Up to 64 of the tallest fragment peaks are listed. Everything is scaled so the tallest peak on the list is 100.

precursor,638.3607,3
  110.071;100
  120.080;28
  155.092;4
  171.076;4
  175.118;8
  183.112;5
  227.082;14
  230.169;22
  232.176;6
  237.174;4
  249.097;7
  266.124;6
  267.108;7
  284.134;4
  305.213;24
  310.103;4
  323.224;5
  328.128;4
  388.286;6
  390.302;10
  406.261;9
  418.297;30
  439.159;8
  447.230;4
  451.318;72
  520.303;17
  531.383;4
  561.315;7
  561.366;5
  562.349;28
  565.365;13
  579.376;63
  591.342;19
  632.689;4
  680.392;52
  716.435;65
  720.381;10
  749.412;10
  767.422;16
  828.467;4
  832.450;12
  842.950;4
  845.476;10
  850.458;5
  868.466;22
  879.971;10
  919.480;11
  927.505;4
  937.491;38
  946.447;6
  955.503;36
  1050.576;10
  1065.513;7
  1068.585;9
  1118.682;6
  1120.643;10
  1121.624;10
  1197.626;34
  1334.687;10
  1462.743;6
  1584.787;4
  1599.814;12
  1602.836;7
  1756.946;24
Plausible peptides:
1. [TMTpro]-LFDSTSLEHQK[TMTpro] (confidence 0.99)
Modified residues: a TMTpro tag on the N-terminus and a TMTpro tag on K11
Formula: C73[13C]14H139N17[15N]4O26
Explained intensity: 71%
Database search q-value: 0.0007
Organism: Rattus norvegicus
Order not shown by the fragments: none
Marked peaks: 110.071 [H immonium], 120.080 [F immonium], 249.097 [internal EH-H2O], 266.124 [internal HQ], 267.108 [internal EH], 305.213 [cleaved tag], 390.302 [a1+], 418.297 [b1+], 451.318 [y1+], 561.366 [y2-H2O+], 562.349 [y2-NH3+], 565.365 [b2+], 579.376 [y2+], 680.392 [b3+], 716.435 [y3+], 749.412 [b4-H2O+], 767.422 [b4+], 845.476 [y4+], 850.458 [b5-H2O+], 868.466 [b5+], 927.505 [a6+], 937.491 [b6-H2O+], 955.503 [b6+], 1050.576 [b7-H2O+], 1068.585 [b7+], 1197.626 [b8+], 1334.687 [b9+], 1462.743 [b10+]

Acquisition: The biological material was derived from Rattus norvegicus. Sample conditions: material: primary neurons. Proteolysis: trypsin. The experiment used Orbitrap Exploris 480 as its mass spectrometer. These are deconvoluted peaks, so an ion of higher charge, the precursor included, can appear at its 1+ m/z.